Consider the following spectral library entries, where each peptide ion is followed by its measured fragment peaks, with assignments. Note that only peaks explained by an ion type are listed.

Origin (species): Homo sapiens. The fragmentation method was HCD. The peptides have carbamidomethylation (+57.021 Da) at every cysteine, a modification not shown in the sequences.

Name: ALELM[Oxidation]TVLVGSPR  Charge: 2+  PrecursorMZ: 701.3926
157.133;40 a2
175.119;11 y1
185.128;55 b2
185.164;3 internal-VL-CO
213.161;3 internal-VL
215.139;5 internal-LE-CO
231.079;2 internal-M[Oxidation]T-H2O
243.134;11 internal-LE
249.090;4 internal-M[Oxidation]T
255.144;10 y2-NH3
261.127;5 internal-LM[Oxidation]
272.172;18 y2
314.171;54 b3
314.206;4 internal-TVL
359.202;13 y3
372.158;9 internal-ELM[Oxidation]-H2O
390.168;5 internal-ELM[Oxidation]
416.224;82 y4
427.255;13 b4
479.263;10 y9-H2O++
510.291;4 b5-CH4SO
515.292;61 y5
574.291;10 b5
628.377;92 y6
692.393;3 parent-H2O++
727.440;47 y7
756.393;4 b7-H2O
774.404;4 b7
810.474;9 y8-H2O
828.491;100 y8
887.481;3 b8
911.532;47 y9-CH4SO
957.517;12 y9-H2O
975.523;57 y9
1024.616;31 y10-CH4SO
1070.596;3 y10-H2O
1088.606;31 y10
1153.654;14 y11-CH4SO
1217.649;15 y11
Confidence: 99%

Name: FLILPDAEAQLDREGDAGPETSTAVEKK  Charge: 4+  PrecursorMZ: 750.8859
120.080;22 Imm-F
129.102;29 y1-H2O
130.086;8 y1-NH3
147.112;10 y1
185.092;10 internal-PD-CO
199.180;15 internal-LI-CO
213.087;23 internal-PD
227.102;5 internal-PE
227.175;10 internal-LI
233.164;60 a2
240.134;11 internal-EK-H2O
242.113;4 internal-STA-H2O
258.145;3 internal-EK
260.124;4 internal-STA
261.159;100 b2
275.207;20 y2
284.124;20 internal-PDA
374.243;41 b3
385.170;5 internal-GPET
386.239;4 y3-H2O
404.249;8 y3
413.165;11 internal-PDAE
459.332;4 a4
484.202;6 internal-PDAEA
487.327;3 b4
503.319;4 y4
545.292;12 y10++
573.804;3 y11++
574.354;5 y5
612.263;4 internal-PDAEAQ
675.402;6 y6
762.433;7 y7
837.917;5 y16++
838.419;7 y16++ iso1
838.733;18 y24+++
863.480;11 y8
895.433;5 y17++
895.933;7 y17++ iso1
951.974;6 y18++
952.474;11 y18++ iso1
992.523;7 y9
1016.008;6 y19++
1016.504;9 y19++ iso1
1051.519;15 y20++
1089.579;8 y10
1116.039;7 y21++
1116.543;11 y21++ iso1
1146.597;5 y11
1151.559;10 y22++
1152.058;19 y22++ iso1
1163.562;3 b22++
1209.076;14 y23++
1209.575;22 y23++ iso1
1217.637;7 y12
1257.596;7 y24++
1258.099;15 y24++ iso1
Confidence: 90%
Competing matches: FLLLPDAEAQLDREGDAGPETSTAVEKK, 5%

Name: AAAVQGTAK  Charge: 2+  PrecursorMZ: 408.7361
115.088;54 a2
129.103;6 y1-H2O
130.087;2 y1-NH3
143.083;62 b2
143.119;21 internal-AV-CO
147.114;7 y1
171.114;11 internal-AV
186.089;1 internal-QG
200.141;2 y2-H2O
214.120;29 b3
218.152;6 y2
228.137;5 internal-VQ
242.152;3 internal-AAV
252.644;1 y5++
269.127;3 internal-QGT-H2O
285.194;5 a4
287.137;2 internal-QGT
299.173;3 internal-AVQ
302.179;8 y6++
313.189;3 b4
319.201;6 y3
337.697;3 y7++
356.194;2 internal-AVQG
358.174;3 internal-QGTA
358.212;7 y4-H2O
373.218;2 y8++
376.222;30 y4
486.271;13 y5-H2O
487.256;34 y5-NH3
504.282;50 y5
585.338;3 y6-H2O
603.351;53 y6
656.377;6 y7-H2O
674.389;100 y7
745.426;16 y8
Confidence: 99%

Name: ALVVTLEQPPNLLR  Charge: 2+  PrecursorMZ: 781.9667
157.133;7 a2
171.149;3 internal-VV-CO
175.119;4 y1
185.128;25 b2
185.164;1 internal-LV-CO
187.144;2 internal-TL-CO
199.144;2 internal-VV
201.124;3 internal-VT
213.160;2 internal-LV
215.139;3 internal-TL
227.175;1 internal-LL
243.134;1 internal-LE
258.108;1 internal-EQ
282.181;3 internal-VVT-H2O
284.197;33 b3
288.203;2 y2
300.192;3 internal-VVT
344.181;2 internal-TLE
355.270;3 a4
383.265;6 b4
401.287;1 y3
422.238;1 internal-PPNL
443.249;2 internal-VTLE
456.317;1 a5
466.301;7 b5-H2O
472.239;1 internal-TLEQ
484.313;6 b5
535.325;1 internal-PPNLL
579.387;6 b6-H2O
597.397;2 b6
612.382;6 y5
692.408;6 y6-NH3
708.434;2 b7-H2O
709.434;100 y6
726.439;3 b7
820.466;7 y7-NH3
837.491;29 y7
854.504;1 b8
948.520;3 y8-H2O
949.514;3 y8-NH3
966.534;44 y8
1062.597;1 y9-NH3
1079.618;24 y9
1162.651;2 b11
1163.638;4 y10-NH3
1180.666;45 y10
1261.724;1 y11-H2O
1262.708;1 y11-NH3
1279.734;19 y11
1378.801;3 y12
Confidence: 99%